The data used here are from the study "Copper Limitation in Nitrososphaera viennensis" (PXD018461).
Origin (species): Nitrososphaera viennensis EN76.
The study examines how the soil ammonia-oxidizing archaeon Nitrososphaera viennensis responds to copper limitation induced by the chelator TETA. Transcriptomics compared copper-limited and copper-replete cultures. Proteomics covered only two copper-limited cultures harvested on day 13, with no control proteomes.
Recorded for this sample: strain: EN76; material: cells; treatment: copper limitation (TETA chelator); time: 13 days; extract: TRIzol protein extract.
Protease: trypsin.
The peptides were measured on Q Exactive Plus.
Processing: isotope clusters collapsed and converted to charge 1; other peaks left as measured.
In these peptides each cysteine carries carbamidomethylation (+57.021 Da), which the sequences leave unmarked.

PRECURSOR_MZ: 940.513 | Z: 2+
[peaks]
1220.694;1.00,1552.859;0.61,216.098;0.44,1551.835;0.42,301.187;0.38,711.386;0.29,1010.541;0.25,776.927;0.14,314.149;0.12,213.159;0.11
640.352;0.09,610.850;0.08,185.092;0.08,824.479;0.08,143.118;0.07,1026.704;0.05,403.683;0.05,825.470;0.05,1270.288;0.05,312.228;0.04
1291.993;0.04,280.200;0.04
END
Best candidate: TGGIPSFPLWLAHTQVR, strong, 90%
Molecular formula: C88H134N24O22
Calculated monoisotopic mass: 1879.0105 Da
Share of listed intensity explained: 61%
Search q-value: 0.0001
Species: Nitrososphaera viennensis
Observed mass: 1879.011 Da
Peak annotations: 185.092 -> PS internal, 216.098 -> b(3), 610.850 -> y(10)++, 640.352 -> y(5), 711.386 -> y(6), 824.479 -> y(7), 1010.541 -> y(8), 1220.694 -> y(10), 1551.835 -> y(13)